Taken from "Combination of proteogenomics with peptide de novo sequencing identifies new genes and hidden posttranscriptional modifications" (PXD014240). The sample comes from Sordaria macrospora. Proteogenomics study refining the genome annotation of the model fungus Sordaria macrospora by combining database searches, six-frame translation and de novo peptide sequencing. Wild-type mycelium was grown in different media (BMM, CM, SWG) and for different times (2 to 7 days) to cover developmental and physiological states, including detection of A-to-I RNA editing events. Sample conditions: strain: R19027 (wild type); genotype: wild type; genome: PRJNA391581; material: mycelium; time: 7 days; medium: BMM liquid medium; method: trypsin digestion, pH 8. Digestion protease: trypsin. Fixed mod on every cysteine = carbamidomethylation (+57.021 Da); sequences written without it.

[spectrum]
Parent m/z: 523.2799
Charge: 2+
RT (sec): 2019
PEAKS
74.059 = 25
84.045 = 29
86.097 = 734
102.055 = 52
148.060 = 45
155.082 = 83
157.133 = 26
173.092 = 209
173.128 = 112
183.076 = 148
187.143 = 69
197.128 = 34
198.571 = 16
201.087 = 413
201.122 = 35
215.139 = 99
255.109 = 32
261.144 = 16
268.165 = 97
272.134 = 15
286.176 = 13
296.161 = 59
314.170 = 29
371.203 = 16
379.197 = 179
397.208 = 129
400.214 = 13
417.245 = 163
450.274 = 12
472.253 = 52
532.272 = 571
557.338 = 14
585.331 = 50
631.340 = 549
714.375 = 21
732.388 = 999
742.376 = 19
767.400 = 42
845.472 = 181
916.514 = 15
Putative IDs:
- EAITVDRIE	99%
Chemical formula: C44H76N12O17
Calculated mass: 1044.5451 Da
Error: +0.1 ppm
Explained intensity: 90%
Cleavages seen: 8 of 8
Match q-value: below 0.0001
From protein: UDP-N-acetylglucosamine diphosphorylase (SMACR_12608, A0A8S9A7S6)
Position in protein: 479-487
Protein's organism: Sordaria macrospora
Stretches of unproven order: none
Identified fragments: 74.059: immonium T, 84.045: immonium E-H2O, 86.097: immonium L/I, 102.055: a1, 148.060: y1, 173.092: a2, 173.128: int(TV-CO), 183.076: b2-H2O, 187.143: int(IT-CO), 197.128: int(IT-H2O), 201.087: b2, 201.122: int(TV), 215.139: int(IT), 261.144: y2, 272.134: int(DR), 286.176: a3, 296.161: b3-H2O, 314.170: b3, 371.203: int(VDR), 397.208: b4-H2O, 417.245: y3, 472.253: int(TVDR), 532.272: y4, 631.340: y5, 714.375: y6-H2O, 732.388: y6, 767.400: b7-H2O, 845.472: y7, 916.514: y8